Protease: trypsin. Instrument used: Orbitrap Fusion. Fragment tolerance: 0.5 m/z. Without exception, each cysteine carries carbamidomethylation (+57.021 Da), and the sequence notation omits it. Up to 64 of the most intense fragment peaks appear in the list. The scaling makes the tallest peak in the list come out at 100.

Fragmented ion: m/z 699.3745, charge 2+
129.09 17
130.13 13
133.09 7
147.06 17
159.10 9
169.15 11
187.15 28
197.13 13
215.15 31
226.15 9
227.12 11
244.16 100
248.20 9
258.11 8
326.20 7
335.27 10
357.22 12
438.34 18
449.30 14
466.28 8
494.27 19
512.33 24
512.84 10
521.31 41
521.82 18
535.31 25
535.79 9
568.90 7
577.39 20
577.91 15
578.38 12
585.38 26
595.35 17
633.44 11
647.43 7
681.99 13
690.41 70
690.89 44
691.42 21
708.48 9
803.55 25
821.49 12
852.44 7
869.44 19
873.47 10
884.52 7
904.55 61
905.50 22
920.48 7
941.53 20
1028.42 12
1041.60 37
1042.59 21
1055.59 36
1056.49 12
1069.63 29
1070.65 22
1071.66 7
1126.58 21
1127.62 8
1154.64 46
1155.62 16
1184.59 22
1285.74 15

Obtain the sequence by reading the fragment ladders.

The precursor appears at m/z 699.3745 with charge 2+; its neutral mass is 1396.734 Da.

Take water plus a proton (19.018) as the start and read the y series from the C-terminus:
y1 147.06: +128.04 = K/Q
y2 248.20: +101.14 = T
y3 335.27: +87.07 = S
y4 449.30: +114.03 = N
y 803.55: +354.25 = residues not identified by this step
y 904.55: +101.00 = T
y 1041.60: +137.05 = H
y 1154.64: +113.04 = L/I
Gap between the last y ion and the whole peptide (MH+): 243.10 = a gap, perhaps D + K/Q, or E + N, or G + W, or R + S

b ladder from the N-terminus, baseline proton = 1.007:
b2 244.16: +243.15 = a gap, perhaps D + K/Q, or E + N, or G + W, or R + S
b3 357.22: +113.06 = L/I
b4 494.27: +137.05 = H
b5 595.35: +101.08 = T
b6 708.48: +113.13 = L/I
b7 821.49: +113.01 = L/I

The complement of y 449.30 lies 127.96 from b 821.49: K/Q

These steps get as far as {243.15}LHTLL(K/Q)NST(K/Q), leaving the gaps open. L = Leu or Ile.

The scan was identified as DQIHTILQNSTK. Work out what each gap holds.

The gap of 243.15 is DQ, calculated 243.086.
Total: 1396.731 Da calculated, 1396.734 Da from the precursor.

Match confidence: confident
Marked peaks:
y1	147.06
y2	248.20
y3	335.27
y4	449.30
y7	803.55
y8	904.55
y9	1041.60
y9 2+	521.31
y10	1154.64
y10 2+	577.91
b2	244.16
b3	357.22
b4	494.27
b5	595.35
b6	708.48
b7	821.49
y1-H2O	129.09
y10-H2O 2+	568.90
b2-H2O	226.15
b2-NH3	227.12
a4	466.28
y5 or b5-H2O	577.39
y8 iso1	905.50
y9 iso1	1042.59
y10 iso1	1155.62